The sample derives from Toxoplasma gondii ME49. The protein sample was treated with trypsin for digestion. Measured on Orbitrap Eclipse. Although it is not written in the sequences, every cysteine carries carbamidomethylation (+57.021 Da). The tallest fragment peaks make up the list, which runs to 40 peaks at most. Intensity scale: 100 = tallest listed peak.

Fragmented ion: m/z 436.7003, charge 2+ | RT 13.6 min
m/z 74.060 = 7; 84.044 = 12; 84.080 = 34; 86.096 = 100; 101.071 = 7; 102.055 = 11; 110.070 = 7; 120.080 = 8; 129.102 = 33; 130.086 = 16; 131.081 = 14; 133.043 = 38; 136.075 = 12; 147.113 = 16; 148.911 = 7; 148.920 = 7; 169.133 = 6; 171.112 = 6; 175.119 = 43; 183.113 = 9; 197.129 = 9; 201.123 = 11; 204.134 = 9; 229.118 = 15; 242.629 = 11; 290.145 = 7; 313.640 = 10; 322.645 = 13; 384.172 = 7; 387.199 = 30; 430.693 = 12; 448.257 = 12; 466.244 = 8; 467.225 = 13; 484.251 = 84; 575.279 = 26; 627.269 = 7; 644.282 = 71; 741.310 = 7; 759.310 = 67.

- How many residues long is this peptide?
  7 residues in total.

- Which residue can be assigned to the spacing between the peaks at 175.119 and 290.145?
  The difference is 115.026, which corresponds to aspartate (D), residue mass 115.027.

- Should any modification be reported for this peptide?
  No reportable modification.

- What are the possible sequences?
  IDCPPDR - secure, 99%

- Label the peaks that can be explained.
  86.096  imm L/I
133.043  imm C(cam)
175.119  y1
201.123  a2
229.118  b2
242.629  y4(2+)
290.145  y2
313.640  y5-H2O(2+)
322.645  y5(2+)
387.199  y3
466.244  y4-H2O
467.225  y4-NH3
484.251  y4
644.282  y5
759.310  y6

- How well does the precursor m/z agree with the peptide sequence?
  The m/z calculates to 436.7002, so the error is +0.3 ppm.

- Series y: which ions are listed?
  y1, y2, y3, y4, y5 and y6.

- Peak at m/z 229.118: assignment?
  The peak at m/z 229.118 is b2: the first 2 residues (ID), charge 1+.

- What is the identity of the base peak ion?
  m/z 86.096 is identified as imm L/I, representing the immonium ion of leucine or isoleucine.